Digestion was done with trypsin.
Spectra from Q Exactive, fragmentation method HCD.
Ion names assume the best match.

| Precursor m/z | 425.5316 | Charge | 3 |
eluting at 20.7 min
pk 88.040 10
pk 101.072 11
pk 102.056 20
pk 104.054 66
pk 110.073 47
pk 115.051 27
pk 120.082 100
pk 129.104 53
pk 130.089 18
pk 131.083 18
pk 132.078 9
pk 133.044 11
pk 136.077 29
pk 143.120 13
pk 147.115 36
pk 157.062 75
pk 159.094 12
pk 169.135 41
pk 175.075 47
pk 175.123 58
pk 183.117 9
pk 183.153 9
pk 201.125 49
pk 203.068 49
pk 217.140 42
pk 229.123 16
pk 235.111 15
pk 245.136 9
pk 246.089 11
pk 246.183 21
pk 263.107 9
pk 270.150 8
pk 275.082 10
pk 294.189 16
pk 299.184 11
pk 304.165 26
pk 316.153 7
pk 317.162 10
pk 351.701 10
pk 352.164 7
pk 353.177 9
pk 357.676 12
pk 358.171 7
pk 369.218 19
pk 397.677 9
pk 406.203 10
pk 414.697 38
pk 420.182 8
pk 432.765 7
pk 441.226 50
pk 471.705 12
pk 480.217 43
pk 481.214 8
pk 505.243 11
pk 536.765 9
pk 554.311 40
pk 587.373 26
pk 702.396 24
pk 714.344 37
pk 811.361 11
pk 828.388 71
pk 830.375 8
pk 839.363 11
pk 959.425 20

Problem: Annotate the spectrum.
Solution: Imm-D (88.040), Imm-E (102.056), Imm-M (104.054), Imm-H (110.073), Imm-C(cam) (133.044), a2 (175.075), y1 (175.123), b2 (203.068), y2 (304.165), b3 (316.153), y5 2+ (357.676), y6 2+ (414.697), y3 (441.226), y7-NH3 2+ (471.705), y7 2+ (480.217), y8 2+ (536.765), y4 (554.311), y5 (714.344), y6-NH3 (811.361), y6 (828.388), y7 (959.425)

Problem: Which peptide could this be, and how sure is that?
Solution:
1) SDLMNC(+57.02)LHER: high

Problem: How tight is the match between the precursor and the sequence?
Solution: Expected m/z 425.5254; deviation +14.6 ppm.